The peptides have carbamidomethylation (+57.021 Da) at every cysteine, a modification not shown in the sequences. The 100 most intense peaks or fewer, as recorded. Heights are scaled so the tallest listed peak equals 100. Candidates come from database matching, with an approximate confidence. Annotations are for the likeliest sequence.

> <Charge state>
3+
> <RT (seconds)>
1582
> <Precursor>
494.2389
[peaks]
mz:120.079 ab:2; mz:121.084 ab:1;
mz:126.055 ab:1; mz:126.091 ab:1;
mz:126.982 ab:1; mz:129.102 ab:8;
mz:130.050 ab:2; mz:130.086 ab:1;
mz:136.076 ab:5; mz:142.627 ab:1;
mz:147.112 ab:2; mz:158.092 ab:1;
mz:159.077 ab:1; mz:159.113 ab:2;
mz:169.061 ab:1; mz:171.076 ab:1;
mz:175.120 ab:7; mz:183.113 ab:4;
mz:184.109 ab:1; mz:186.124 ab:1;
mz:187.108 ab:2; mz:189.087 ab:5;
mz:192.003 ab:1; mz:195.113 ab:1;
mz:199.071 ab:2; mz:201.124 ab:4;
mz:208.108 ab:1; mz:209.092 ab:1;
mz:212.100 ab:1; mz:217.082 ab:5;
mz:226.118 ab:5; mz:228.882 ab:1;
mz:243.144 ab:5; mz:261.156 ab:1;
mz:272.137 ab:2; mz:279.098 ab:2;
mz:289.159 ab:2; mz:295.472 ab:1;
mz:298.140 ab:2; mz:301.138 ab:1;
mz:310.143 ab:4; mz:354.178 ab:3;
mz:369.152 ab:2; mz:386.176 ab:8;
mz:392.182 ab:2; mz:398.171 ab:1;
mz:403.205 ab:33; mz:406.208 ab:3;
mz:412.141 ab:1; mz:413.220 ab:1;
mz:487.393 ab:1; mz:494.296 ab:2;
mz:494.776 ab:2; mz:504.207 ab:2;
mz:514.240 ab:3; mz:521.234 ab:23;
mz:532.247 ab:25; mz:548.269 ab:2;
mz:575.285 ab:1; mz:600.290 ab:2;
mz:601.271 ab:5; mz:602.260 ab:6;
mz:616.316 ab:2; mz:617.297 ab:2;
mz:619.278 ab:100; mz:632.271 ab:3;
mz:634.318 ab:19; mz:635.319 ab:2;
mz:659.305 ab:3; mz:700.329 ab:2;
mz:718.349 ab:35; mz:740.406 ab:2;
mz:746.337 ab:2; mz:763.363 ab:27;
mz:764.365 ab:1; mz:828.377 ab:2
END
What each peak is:
ion	m/z
imm Y	136.076
y1-NH3	158.092
int. VS-CO	159.113
y1	175.120
int. VS	187.108
int. SE-CO	189.087
int. SE-H2O	199.071
int. SE	217.082
b2-NH3	226.118
b2	243.144
y2-NH3	272.137
int. YD	279.098
y2	289.159
y5-H2O++	301.138
y5++	310.143
y3-NH3	386.176
int. YDI	392.182
y3	403.205
b3	406.208
b4-NH3	504.207
y4-H2O	514.240
b4	521.234
y4	532.247
y5-H2O	601.271
b5-H2O	616.316
b5-NH3	617.297
y5	619.278
b5	634.318
b5 isotope	635.319
y6	718.349
b6-NH3	746.337
b6	763.363
b6 isotope	764.365
Rank 1: NKYDIEVSENNR, confident, 99%
Monoisotopic mass: 1479.6954 Da
Precursor error: -0.3 ppm
Intensity explained: 82%
Bonds covered: 10 of 11
Protein's organism: Plasmodium falciparum
Order taken from the database: N1-K2

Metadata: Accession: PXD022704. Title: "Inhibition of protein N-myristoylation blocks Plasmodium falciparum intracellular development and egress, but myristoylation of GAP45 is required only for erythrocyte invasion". Origin (species): Plasmodium falciparum 3D7. Saponin-lysed parasites; YnMyr-labelled proteins clicked to AzTB biotin, neutravidin-enriched, reduced, alkylated, on-bead trypsin digested, StageTip desalted; nanoLC C18 50 cm, Q Exactive DDA HCD, label-free quantification. Conditions of this sample: strain: 3D7; material: schizont-stage parasites (saponin-lysed infected erythrocytes); treatment: vehicle (DMSO); time: 11 hours labelling, 34 to 45 hours post-invasion; medium: RPMI 1640 with Albumax II; extract: YnMyr-labelled proteins, neutravidin enriched. The peptides come from proteins digested with trypsin. Spectra from Q Exactive.